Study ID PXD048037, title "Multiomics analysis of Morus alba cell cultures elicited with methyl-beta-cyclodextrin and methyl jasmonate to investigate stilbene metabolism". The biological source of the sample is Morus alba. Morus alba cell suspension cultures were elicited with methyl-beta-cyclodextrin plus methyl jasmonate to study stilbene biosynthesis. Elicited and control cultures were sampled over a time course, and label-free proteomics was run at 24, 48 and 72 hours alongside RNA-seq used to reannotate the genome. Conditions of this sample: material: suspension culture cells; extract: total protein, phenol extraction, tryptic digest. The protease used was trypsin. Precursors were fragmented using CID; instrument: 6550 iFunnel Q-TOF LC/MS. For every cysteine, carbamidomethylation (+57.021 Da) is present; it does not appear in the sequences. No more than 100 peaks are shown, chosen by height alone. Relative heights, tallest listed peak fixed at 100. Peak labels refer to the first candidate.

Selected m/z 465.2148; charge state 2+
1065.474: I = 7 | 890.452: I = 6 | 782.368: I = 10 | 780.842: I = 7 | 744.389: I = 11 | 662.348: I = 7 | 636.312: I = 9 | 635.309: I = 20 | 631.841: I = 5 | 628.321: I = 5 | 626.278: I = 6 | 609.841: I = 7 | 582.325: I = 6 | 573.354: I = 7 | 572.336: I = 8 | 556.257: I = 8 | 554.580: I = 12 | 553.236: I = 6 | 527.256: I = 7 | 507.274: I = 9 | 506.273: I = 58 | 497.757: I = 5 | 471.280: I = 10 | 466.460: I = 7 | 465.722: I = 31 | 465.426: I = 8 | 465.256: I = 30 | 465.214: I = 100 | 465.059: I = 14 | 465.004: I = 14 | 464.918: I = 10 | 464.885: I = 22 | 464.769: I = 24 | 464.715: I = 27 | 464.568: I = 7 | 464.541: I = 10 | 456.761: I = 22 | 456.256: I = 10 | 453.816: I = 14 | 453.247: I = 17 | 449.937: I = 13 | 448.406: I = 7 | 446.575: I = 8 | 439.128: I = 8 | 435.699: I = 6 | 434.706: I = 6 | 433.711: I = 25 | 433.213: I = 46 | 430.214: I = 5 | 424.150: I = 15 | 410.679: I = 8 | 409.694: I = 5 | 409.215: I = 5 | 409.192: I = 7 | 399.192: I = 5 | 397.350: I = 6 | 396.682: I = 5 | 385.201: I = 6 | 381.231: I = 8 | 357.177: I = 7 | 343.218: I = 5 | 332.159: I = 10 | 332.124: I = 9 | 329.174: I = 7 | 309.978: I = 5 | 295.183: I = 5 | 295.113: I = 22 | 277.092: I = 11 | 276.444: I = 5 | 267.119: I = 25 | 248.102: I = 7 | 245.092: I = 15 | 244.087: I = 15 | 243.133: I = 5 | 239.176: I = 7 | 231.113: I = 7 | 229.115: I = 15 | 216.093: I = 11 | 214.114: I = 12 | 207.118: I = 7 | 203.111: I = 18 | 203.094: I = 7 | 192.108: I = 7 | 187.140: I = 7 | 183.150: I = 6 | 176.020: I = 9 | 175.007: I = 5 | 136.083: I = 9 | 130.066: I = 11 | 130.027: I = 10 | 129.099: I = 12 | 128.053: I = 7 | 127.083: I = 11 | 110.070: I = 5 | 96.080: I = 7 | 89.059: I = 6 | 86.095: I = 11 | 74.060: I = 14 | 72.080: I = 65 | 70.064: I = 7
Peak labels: {"409.22": "y3", "506.27": "y4", "635.31": "y5", "782.37": "y6", "295.11": "b2", "424.15": "b3", "231.11": "b2-CH4SO", "267.12": "a2", "433.21": "prec-CH4SO²⁺", "70.06": "imm P", "433.71": "prec-CH4SO²⁺ iso1", "507.27": "y4 iso1", "636.31": "y5 iso1"}
Ranked matches:
1. M(ox)FEPSFR | 90%
Modifications: oxidation on M1; Calculated mass: 928.4113 Da; Share of listed intensity explained: 21%; Bond coverage: 4 of 6; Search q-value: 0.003; Source protein: 31 kDa ribonucleoprotein (L484_018949, W9RV57); Residues the ladder does not order: S5-R7